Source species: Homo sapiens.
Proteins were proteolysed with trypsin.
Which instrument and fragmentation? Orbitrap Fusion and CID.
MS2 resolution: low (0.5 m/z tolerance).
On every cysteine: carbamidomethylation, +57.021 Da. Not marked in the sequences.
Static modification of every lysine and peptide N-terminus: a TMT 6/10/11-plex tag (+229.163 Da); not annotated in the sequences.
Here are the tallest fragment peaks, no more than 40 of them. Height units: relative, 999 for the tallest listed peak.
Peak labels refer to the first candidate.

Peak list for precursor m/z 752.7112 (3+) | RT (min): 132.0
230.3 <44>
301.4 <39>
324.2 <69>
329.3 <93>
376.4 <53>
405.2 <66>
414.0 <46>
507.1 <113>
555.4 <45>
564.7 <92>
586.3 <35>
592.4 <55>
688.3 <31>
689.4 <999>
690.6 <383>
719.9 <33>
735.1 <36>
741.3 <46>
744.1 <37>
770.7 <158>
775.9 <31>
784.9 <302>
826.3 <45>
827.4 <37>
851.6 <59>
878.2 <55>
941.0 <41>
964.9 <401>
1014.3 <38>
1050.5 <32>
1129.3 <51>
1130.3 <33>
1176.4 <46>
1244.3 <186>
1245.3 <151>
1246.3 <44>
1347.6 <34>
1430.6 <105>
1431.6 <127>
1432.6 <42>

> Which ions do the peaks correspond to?
  376.4 y1+ +K
  592.4 y3+ +SE
  689.4 y4+ +P
  826.3 y5+ +H
  507.1 y6++ +W
  564.7 y7++ +D
  851.6 y11++
  964.9 y13++ +PE
  329.3 b1+ +V
  741.3 b4+ +PEW
  1244.3 b8+
  1430.6 b9+ +W
  941.0 b13++
  690.6 y4+ iso1
  1245.3 b8+ iso1

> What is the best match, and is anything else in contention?
VPEWCLDDWHPSEK
Assignment confidence: 99%

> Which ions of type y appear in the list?
y1, y3, y4, y5, y6, y7, y11 and y13.

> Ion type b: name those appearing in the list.
b1, b4, b8, b9 and b13.